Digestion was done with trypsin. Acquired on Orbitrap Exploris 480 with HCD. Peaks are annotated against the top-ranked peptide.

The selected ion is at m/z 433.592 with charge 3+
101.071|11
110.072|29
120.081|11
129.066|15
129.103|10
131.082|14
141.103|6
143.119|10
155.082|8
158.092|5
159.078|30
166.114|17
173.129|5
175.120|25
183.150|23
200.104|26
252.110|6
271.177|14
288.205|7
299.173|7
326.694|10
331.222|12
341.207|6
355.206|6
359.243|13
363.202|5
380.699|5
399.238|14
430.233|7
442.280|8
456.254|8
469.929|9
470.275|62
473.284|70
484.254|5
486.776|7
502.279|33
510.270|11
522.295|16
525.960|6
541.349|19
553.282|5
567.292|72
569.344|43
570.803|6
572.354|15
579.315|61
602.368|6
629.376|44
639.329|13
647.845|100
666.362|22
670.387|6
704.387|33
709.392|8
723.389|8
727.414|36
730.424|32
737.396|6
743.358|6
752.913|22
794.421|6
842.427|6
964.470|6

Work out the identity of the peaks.
158.09 is y1-NH3, 175.12 is y1, 271.18 is y2-NH3, 288.21 is y2, 299.17 is internal-NAL, 326.69 is b6-H2O 2+, 355.21 is b7-H2O 2+, 359.24 is y3, 399.24 is b3, 442.28 is a4, 456.25 is y4-NH3, 470.28 is b4, 473.28 is y4, 541.35 is a5, 569.34 is b5, 572.35 is y5, 629.38 is y6, 670.39 is b6, 727.41 is b7, 730.42 is y7

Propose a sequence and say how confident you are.
* RIEAVTGVNALR: secure, 99%

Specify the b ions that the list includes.
b3, b4, b5, b6 and b7.